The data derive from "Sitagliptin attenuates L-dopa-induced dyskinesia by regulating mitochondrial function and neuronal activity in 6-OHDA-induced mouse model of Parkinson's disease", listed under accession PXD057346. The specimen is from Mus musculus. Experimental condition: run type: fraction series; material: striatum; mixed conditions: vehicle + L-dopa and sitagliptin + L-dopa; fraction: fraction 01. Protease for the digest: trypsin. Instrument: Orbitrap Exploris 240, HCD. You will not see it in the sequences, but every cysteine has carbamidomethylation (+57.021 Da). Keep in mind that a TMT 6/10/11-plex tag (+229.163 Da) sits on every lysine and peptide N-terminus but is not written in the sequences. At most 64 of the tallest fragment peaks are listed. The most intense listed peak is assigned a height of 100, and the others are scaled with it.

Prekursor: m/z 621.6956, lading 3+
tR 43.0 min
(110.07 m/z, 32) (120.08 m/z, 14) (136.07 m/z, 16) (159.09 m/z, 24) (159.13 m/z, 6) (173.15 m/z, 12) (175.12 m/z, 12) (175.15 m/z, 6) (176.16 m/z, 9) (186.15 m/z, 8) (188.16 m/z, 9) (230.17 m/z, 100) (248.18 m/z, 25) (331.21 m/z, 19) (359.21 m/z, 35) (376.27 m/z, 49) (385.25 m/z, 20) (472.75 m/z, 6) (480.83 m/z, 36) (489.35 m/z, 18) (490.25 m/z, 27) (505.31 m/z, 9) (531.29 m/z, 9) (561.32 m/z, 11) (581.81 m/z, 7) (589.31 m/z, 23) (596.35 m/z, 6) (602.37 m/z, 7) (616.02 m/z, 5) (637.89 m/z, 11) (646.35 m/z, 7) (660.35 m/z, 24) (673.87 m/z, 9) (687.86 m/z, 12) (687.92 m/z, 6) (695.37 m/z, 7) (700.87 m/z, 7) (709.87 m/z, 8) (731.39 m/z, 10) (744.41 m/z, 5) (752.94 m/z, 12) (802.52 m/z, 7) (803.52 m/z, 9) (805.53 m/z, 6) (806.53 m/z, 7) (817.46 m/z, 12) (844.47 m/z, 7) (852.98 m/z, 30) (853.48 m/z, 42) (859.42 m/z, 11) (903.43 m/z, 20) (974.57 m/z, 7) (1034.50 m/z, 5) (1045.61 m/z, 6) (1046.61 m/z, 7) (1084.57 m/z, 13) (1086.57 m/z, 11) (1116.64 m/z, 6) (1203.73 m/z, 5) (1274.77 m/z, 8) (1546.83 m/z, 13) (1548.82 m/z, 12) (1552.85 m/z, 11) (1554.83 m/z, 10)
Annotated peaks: intact tag (230.17), a(1) (331.21), b(1) (359.21), y(1) (376.27), y(4) 2+ (480.83), y(2) (489.35), b(2) (490.25), a(3) (561.32), b(3) (589.31), y(7) 2+ (602.37), p-NH3 3+ (616.02), y(8) 2+ (637.89), b(4) (660.35), b(9) 2+ (687.86), b(5) (731.39), b(10) 2+ (744.41), y(10) 2+ (752.94), b(7) (903.43), y(7) (1203.73), y(8) (1274.77)
Proposed sequence: EMVAAGDNKIK - 99%
Explained intensity: 46%
Bond coverage: 8 of 10
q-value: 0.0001
Source protein: Glutaminase kidney isoform, mitochondrial (Gls, D3Z7P3)
Species: Mus musculus
Precursor neutral mass: 1862.065 Da
Order taken from the database: G6-D7, N8-K9